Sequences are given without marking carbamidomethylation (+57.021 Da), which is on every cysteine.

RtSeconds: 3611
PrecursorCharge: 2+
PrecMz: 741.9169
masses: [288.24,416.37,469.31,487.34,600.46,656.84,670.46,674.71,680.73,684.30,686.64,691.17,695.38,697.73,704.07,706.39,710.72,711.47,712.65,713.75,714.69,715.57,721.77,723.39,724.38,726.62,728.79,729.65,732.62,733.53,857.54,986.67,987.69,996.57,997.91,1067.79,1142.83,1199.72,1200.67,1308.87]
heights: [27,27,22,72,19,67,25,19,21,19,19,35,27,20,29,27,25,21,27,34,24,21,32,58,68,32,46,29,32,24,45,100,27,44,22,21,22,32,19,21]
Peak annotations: 288.24 is y2 +LR, 416.37 is y3 +Q, 487.34 is y4 +A, 600.46 is y5 +L, 857.54 is y7 +EQ, 986.67 is y8 +E, 1199.72 is y10 +NV, 996.57 is b9, 1308.87 is b12 +AQL, 711.47 is y6-NH3, 469.31 is y4-H2O or a5, 732.62 is p-H2O++, 987.69 is y8 iso1, 1200.67 is y10 iso1
Peptide call: LIGNVEEQLAQLR (confidence 0.98)
Modified residues: none
Chemical formula: C64H111N19O21
Monoisotopic mass: 1481.8202 Da
Precursor mass error: -0.6 ppm
Explained intensity: 39%
Backbone bonds with an ion: 8 of 12
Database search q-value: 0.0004
Measured neutral mass: 1481.819 Da
Specificity: one end was not made by the enzyme

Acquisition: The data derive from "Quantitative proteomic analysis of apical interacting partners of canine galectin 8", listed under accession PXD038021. Derived from Canis lupus familiaris. Recorded for this sample: treatment: GST-galectin 8 pull-down; extract: apical biotinylation and two-step affinity purification. The proteins had been digested by trypsin. Spectra were acquired by CID fragmentation; the instrument was LTQ Orbitrap Elite. Fragment masses are of low resolution, good to about 0.5 m/z.